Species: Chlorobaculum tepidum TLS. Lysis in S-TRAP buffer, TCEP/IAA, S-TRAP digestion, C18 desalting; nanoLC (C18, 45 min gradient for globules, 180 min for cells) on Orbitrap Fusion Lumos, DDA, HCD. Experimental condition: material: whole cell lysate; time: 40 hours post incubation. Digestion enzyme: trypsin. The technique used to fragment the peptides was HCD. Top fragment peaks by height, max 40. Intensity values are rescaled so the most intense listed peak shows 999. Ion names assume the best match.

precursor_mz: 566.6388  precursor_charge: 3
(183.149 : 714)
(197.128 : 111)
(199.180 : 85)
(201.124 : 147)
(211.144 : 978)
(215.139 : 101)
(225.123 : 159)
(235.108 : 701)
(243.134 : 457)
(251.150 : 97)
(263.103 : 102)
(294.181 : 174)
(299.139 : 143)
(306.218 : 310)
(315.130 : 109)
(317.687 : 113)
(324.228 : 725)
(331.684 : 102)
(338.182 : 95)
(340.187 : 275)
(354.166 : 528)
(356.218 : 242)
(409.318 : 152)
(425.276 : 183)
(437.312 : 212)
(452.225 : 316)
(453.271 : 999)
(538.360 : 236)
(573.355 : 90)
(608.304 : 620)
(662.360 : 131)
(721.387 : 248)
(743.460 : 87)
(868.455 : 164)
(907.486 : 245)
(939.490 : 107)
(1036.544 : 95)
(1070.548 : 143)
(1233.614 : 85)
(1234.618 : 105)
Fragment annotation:
mz,ion
201.124,b(2)
294.181,y(2)
315.130,int GEQ
331.684,b(6)++
338.182,b(3)
452.225,b(4)
608.304,y(5)
662.360,b(6)
721.387,y(6)
868.455,y(7)
939.490,y(8)
1036.544,y(9)
Proposed sequence: SIHNIPPAFIGEQFK (99%)
PTMs: none
Elemental formula: C80H120N20O21
Calculated monoisotopic mass: 1696.8937 Da
Mass error: +0.5 ppm
Backbone bonds with an ion: 9 of 14
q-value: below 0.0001
Residues the ladder does not order: S1-I2, I5-P6, G11-Q13, F14-K15